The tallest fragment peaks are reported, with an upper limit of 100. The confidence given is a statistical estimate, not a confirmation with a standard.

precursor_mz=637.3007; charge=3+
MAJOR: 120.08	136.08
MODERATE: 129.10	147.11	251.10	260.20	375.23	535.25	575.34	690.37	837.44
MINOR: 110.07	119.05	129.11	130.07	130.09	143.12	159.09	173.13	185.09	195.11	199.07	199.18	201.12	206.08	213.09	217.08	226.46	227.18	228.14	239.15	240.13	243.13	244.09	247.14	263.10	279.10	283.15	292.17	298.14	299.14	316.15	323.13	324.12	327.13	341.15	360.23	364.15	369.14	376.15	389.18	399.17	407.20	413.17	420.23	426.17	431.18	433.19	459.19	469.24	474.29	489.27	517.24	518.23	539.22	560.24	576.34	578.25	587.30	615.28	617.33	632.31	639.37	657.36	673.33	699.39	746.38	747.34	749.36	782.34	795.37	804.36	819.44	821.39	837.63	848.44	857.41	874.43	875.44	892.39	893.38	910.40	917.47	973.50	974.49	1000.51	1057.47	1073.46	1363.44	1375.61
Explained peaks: immonium F 120.08, y1-H2O 129.10, y1-NH3 130.09, immonium Y 136.08, y1 147.11, internal TV-CO 173.13, internal PD-CO 185.09, internal DT-H2O 199.07, internal TV 201.12, internal PD 213.09, internal DT 217.08, a2 251.10, y2 260.20, internal FD 263.10, b2 279.10, internal YK 292.17, internal DTV-H2O 298.14, internal DTV 316.15, internal QPD 341.15, internal FDT 364.15, y3 375.23, internal PDY 376.15, b3-H2O 389.18, b3 407.20, internal YFD 426.17, internal DTVD 431.18, internal KQPD 469.24, y4 474.29, b4-H2O 517.24, b4-NH3 518.23, b4 535.25, internal PDYY 539.22, y5 575.34, b5-NH3 615.28, b5 632.31, y6 690.37, b6 747.34, y7-H2O 819.44, y7 837.44, b7-H2O 892.39, b7-NH3 893.38, b7 910.40, y8 1000.51, b8 1073.46
Shortlist:
* DYKQPDYYFDTVDLK 99%
Molecular formula: C89H124N18O29
Precursor mass error: +1.1 ppm
Bonds covered: 13 of 14
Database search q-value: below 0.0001
Neutral mass: 1908.880 Da
Another precursor seems to contribute: LLEYGNMLVQEQENVK (3+, m/z 636.32): b2 227.18, y3 360.23, y5 617.33, b7 821.39, y7 874.43, y8 973.50

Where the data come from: Digestion: trypsin. The spectra were recorded with HCD fragmentation.